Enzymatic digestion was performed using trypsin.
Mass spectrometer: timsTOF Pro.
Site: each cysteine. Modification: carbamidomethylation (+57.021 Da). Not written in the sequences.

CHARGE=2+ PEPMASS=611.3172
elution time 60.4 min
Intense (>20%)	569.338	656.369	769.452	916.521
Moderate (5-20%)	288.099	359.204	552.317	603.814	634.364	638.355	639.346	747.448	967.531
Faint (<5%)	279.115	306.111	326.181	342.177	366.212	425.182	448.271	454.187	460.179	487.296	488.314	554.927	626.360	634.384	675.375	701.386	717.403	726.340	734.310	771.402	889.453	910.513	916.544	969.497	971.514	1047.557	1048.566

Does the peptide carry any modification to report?
No.

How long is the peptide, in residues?
Number of residues: 11.

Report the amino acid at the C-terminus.
Arginine [R].

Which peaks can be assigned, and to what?
359.204 y3, 569.338 y5, 656.369 y6, 769.452 y7, 916.521 y8, 1047.557 y9, 306.111 b3, 342.177 y3-NH3, 552.317 y5-NH3, 638.355 y6-H2O, 639.346 y6-NH3, 288.099 b3-H2O, 279.115 int MF, 1048.566 y9 iso1

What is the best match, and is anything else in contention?
SSMFISPLPSR
Confidence: confident

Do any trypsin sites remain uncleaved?
Count: 0.